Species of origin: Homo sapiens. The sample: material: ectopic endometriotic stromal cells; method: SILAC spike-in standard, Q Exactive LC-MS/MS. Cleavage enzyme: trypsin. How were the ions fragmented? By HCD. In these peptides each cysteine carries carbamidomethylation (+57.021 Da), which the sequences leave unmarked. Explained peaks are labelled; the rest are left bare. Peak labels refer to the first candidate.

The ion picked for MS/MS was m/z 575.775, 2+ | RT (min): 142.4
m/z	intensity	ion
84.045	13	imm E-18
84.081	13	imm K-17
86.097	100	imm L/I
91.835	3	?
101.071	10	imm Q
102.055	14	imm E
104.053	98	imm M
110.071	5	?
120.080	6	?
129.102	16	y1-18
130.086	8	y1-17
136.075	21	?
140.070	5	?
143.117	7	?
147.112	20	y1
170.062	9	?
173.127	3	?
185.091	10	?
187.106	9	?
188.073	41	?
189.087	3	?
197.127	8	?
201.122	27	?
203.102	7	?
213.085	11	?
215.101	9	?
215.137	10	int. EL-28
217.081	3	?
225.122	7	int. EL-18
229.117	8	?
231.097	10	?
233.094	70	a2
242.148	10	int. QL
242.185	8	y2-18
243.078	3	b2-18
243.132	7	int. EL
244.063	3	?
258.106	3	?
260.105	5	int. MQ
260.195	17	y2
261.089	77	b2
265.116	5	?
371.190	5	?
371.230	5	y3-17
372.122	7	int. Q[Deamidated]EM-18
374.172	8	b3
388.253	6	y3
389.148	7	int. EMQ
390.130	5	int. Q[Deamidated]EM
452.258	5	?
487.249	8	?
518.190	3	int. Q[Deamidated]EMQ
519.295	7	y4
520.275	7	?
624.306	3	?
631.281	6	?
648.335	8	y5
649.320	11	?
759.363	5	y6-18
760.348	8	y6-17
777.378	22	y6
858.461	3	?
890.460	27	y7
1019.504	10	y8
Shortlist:
1. MELQ[Deamidated]EMQLK (tentative)
2. MEIQ[Deamidated]EMQLK (tentative)
3. MELQEMQ[Deamidated]LK (speculative)